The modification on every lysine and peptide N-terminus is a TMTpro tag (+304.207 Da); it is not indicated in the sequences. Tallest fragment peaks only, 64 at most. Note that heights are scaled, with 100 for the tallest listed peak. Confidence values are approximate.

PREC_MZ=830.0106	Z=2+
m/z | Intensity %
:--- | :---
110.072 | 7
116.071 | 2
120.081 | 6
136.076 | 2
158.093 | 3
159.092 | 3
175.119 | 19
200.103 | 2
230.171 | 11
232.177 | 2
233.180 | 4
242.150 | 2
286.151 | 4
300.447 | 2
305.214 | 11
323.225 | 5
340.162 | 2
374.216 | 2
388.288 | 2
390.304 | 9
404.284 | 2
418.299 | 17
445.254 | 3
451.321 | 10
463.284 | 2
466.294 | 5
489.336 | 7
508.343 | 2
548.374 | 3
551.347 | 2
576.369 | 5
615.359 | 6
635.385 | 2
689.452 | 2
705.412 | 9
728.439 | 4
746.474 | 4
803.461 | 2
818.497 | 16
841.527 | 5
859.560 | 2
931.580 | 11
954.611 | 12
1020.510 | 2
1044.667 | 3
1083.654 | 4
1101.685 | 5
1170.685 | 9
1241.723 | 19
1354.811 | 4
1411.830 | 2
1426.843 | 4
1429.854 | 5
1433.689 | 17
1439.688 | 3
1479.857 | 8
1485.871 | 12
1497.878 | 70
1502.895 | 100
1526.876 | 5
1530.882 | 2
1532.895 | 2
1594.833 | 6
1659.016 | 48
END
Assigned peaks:
ion	m/z
y1-NH3	158.09
y1	175.12
int. GLA	242.15
y2-NH3	286.15
intact tag	305.21
y3	374.22
a1	390.30
b1	418.30
y4	445.25
b2	489.34
a3	548.37
b3	576.37
y6	615.36
b4	705.41
y7	728.44
b5	818.50
y8	841.53
b6	931.58
y9	954.61
b7	1044.67
y10	1083.65
b8	1101.69
y11	1170.69
y12	1241.72
precursor	1659.02
Candidate: LASELLLGLAAQR
Probability: 0.99
Not ruled out: none found
Modified residues: only the fixed ones | Molecular formula: C68[13C]7H132N18[15N]2O21 | Calculated mass: 1658.0051 Da | Matched intensity: 42% | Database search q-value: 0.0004 | Taxon: Homo sapiens | Neutral mass: 1658.007 Da

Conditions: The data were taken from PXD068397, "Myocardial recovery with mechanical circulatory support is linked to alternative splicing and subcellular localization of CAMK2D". The sample originates from Homo sapiens. Peptides were generated by digestion with trypsin. The spectra were recorded on Q Exactive HF-X. The software merged each recognised isotope cluster into one peak at charge 1.